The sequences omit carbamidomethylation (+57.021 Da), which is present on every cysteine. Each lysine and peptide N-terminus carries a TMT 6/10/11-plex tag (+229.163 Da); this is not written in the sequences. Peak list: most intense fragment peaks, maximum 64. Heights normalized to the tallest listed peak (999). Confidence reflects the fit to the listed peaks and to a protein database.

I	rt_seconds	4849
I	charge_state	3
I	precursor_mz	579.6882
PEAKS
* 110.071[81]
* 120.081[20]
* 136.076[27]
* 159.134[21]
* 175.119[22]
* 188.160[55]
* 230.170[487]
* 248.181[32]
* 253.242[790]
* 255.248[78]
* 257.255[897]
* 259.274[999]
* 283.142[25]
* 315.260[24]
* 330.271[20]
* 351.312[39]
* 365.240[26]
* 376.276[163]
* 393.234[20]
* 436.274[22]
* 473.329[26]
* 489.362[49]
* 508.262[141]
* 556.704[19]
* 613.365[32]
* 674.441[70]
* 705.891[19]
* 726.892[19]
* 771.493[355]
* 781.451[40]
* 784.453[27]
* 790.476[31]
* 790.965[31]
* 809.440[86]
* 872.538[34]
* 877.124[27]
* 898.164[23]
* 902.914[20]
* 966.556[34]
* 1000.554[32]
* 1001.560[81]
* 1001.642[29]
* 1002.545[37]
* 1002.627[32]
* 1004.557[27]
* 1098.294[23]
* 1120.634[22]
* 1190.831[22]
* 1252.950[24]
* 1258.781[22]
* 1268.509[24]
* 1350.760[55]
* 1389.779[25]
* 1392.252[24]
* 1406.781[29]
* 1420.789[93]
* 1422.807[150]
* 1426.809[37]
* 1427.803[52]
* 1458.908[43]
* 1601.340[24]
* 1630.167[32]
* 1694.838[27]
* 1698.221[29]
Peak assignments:
* 136.076 = immonium Y
* 230.170 = cleaved tag
* 365.240 = a1
* 376.276 = y1
* 393.234 = b1
* 489.362 = y2
* 508.262 = b2
* 674.441 = y4
* 771.493 = y5
* 872.538 = y6
* 966.556 = b4
* 1120.634 = b6
Top candidate: YDKTPGQLK
Assignment confidence: very strong
Not ruled out: none close
PTMs: only the fixed ones
Chemical formula: C71[13C]12H136N15[15N]3O21
Calculated mass: 1736.0441 Da
Explained intensity: 24%
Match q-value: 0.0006
From protein: LRRCT domain-containing protein (MGAL_10B069031, A0A8B6BKV3)
Protein positions: 866-874
Protein's organism: Mytilus galloprovincialis

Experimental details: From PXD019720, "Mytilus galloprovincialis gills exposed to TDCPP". organism=Mytilus galloprovincialis. Recorded for this sample: run type: fraction series; material: gills; mixed conditions: control, solvent control (acetone) and TDCPP 10 µg/L at 7 and 28 days; extract: high pH reversed-phase peptide fraction; fraction: fraction 6. The protease here was trypsin. Mass spectrometer used: LTQ Orbitrap Elite.